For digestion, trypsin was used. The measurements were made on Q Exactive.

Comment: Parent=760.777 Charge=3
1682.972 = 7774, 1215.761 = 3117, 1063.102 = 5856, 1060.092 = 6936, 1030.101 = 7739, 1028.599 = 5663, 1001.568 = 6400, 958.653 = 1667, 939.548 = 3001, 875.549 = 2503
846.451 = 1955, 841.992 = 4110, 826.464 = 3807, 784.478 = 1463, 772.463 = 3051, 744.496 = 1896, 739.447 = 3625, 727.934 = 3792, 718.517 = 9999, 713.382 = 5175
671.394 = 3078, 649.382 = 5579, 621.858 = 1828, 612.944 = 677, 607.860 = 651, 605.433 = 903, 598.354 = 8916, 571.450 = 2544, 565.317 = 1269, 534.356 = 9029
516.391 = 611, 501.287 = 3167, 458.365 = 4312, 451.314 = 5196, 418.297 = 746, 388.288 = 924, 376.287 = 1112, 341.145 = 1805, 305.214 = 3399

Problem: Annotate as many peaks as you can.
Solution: 305.214 tag ion; 341.145 internal PDQ; 451.314 y1; 501.287 b7++; 534.356 y2-CH4SO; 565.317 b8++; 598.354 y2; 621.858 b9++; 649.382 y3-CH4SO; 671.394 b10++; 713.382 y3; 727.934 b11++; 739.447 precursor-CH4SO+++; 772.463 b5-NH3; 784.478 b12++; 826.464 y4; 841.992 b13++; 875.549 y5-CH4SO; 939.548 y5; 1001.568 b7; 1215.761 y8-CH4SO; 1682.972 b13

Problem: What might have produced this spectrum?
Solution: [TMTpro]-GTGRIPDQLVILDM[Oxidation]K[TMTpro] (99%)

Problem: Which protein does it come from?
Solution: Transmembrane emp24 domain-containing protein 10 (TMED10, P49755), residues 113 to 127.

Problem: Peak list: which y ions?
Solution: y1, y2, y3, y4 and y5.

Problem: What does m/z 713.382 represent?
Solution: The ion at m/z 713.382 is y3, corresponding to the last 3 residues (DMK), charge 1+.

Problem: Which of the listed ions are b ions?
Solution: b7, b8, b9, b10, b11, b12 and b13.